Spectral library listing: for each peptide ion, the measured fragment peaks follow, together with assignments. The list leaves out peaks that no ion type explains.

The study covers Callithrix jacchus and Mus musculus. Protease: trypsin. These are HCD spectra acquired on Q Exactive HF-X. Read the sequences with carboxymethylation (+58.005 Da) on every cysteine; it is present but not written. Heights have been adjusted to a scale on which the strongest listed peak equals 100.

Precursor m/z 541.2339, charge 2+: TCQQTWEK
```
• (819.39, 16) [y(6)]
• (802.38, 18) [y(6)-NH3]
• (691.34, 17) [y(5)]
• (674.31, 13) [y(5)-NH3]
• (563.29, 21) [y(4)]
• (462.23, 15) [y(3)]
• (276.16, 17) [y(2)]
• (263.07, 26) [b(2)]
• (258.14, 28) [y(2)-H2O]
• (235.07, 100) [a(2)]
• (159.09, 24) [immonium W]
• (147.11, 78) [y(1)]
• (130.09, 37) [y(1)-NH3]
• (129.10, 67) [y(1)-H2O]
• (101.07, 66) [immonium Q]
• (84.08, 54) [immonium K-NH3]
• (84.04, 35) [immonium E-H2O]
```
Match probability: 99%

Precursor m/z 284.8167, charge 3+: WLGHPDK
```
• (553.27, 3) [y(5)]
• (359.19, 21) [y(3)]
• (308.17, 6) [int. LGH]
• (262.14, 11) [y(2)]
• (180.10, 3) [y(3)²⁺]
• (159.09, 25) [immonium W]
• (147.11, 29) [y(1)]
• (130.09, 22) [y(1)-NH3]
• (129.10, 27) [y(1)-H2O]
• (110.07, 44) [immonium H]
• (86.10, 100) [immonium L/I]
• (84.08, 40) [immonium K-NH3]
• (74.06, 3) [y(1)²⁺]
• (70.07, 46) [immonium P]
```
Match probability: 90%

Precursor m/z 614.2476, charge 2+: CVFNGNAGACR
```
• (967.40, 29) [y(9)]
• (950.38, 11) [y(9)-NH3]
• (820.33, 16) [y(8)]
• (706.29, 20) [y(7)]
• (535.23, 12) [y(5)]
• (464.19, 12) [y(4)]
• (336.13, 8) [y(2)]
• (261.09, 24) [b(2)]
• (233.10, 100) [a(2)]
• (175.12, 30) [y(1)]
• (134.03, 12) [a(1)]
• (120.08, 56) [immonium F]
```
Match probability: 99%

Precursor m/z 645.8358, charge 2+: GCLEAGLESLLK
```
• (1072.61, 15) [y(10)]
• (959.54, 44) [y(9)]
• (941.52, 10) [y(9)-H2O]
• (830.50, 91) [y(8)]
• (759.46, 69) [y(7)]
• (589.35, 18) [y(5)]
• (460.31, 24) [y(4)]
• (332.12, 30) [b(3)]
• (314.17, 10) [int. LEA]
• (260.20, 18) [y(2)]
• (219.04, 100) [b(2)]
• (191.05, 52) [a(2)]
• (147.11, 42) [y(1)]
• (130.09, 12) [y(1)-NH3]
• (129.10, 41) [y(1)-H2O]
• (102.06, 37) [immonium E]
```
Match probability: 99%